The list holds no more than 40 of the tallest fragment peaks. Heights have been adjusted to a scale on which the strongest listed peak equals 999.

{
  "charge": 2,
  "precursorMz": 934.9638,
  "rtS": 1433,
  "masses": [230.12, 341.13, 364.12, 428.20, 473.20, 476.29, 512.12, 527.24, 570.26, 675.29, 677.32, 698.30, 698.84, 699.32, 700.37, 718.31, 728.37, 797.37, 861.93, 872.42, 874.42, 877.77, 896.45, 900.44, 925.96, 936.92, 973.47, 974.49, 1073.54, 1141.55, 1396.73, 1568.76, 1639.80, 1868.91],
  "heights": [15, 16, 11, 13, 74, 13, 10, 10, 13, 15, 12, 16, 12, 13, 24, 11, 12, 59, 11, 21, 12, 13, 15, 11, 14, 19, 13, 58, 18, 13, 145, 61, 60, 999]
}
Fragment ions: {"y4": 476.29, "y6": 728.37, "y8": 872.42, "y9": 973.47, "y13": 1396.73, "y15": 1568.76, "y16": 1639.80, "b5": 473.20, "b6": 570.26, "b7": 698.30, "b8": 797.37, "b9": 896.45, "b12": 1141.55, "prec-18^2": 925.96, "prec": 1868.91}
Best match: TQAGDPQVVTGSHDSTIR
Probability: 99%
Mods: none; Explained intensity: 83%; Measured neutral mass: 1867.913 Da; Stretches of unproven order: T1-Q2, G4-D5, G11-S12, H13-D14, S15-R18

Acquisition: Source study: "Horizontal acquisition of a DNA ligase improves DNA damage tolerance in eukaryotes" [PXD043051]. Taxonomy: Adineta vaga. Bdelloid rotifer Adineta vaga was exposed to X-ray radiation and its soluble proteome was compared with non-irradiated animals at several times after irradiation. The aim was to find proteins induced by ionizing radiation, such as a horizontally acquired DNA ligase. Recorded for this sample: material: whole animal soluble protein extract. The digestion used trypsin. The instrument used was timsTOF Pro.